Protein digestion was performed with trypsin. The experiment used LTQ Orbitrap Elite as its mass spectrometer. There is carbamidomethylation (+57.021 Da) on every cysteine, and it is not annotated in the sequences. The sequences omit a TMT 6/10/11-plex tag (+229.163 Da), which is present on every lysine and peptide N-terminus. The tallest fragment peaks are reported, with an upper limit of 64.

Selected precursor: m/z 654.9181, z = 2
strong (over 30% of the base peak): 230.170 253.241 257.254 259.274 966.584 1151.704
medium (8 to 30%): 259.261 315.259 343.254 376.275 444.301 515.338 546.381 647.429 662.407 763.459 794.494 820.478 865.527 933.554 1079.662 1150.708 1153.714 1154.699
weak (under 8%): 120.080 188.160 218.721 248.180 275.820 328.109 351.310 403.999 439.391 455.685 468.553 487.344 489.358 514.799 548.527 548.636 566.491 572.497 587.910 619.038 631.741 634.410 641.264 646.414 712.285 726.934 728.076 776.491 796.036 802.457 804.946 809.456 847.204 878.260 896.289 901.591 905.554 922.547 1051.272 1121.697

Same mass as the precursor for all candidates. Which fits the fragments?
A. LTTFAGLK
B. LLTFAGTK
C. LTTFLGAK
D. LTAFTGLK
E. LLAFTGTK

Chosen: D (LTAFTGLK).

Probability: 0.99
Peak assignments:
mz,ion
120.08,F immonium
230.17,cleaved tag
315.26,a1
343.25,b1
376.28,y1
444.30,b2
487.34,a3
489.36,y2
515.34,b3
546.38,y3
634.41,a4
647.43,y4
662.41,b4
763.46,b5
776.49,y5-H2O
794.49,y5
802.46,b6-H2O
820.48,b6
865.53,y6
933.55,b7
966.58,y7